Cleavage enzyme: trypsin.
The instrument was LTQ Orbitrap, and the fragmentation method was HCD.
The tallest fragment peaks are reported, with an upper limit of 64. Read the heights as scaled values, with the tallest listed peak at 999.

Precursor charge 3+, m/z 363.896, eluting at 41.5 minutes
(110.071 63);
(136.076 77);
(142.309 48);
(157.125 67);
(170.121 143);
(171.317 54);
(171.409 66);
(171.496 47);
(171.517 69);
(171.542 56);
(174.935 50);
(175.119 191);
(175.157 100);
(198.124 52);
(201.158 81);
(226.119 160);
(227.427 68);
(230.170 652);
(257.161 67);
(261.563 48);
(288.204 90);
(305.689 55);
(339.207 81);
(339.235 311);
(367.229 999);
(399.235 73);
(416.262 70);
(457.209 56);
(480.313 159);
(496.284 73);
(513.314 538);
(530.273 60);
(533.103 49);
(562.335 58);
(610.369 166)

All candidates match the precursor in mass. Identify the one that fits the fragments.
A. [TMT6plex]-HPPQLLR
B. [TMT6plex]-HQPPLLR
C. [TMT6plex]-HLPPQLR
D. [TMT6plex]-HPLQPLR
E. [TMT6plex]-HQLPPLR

C = [TMT6plex]-HLPPQLR.

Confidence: secure, 99%
Fragment ions: 175.119 [y1], 288.204 [y2], 416.262 [y3], 513.314 [y4], 257.161 [y4++], 610.369 [y5], 305.689 [y5++], 367.229 [b1], 480.313 [b2], 399.235 [y3-NH3], 496.284 [y4-NH3], 339.235 [a1], 198.124 [int. PQ-CO], 226.119 [int. PQ], 110.071 [Imm-H], 230.170 [cleaved tag]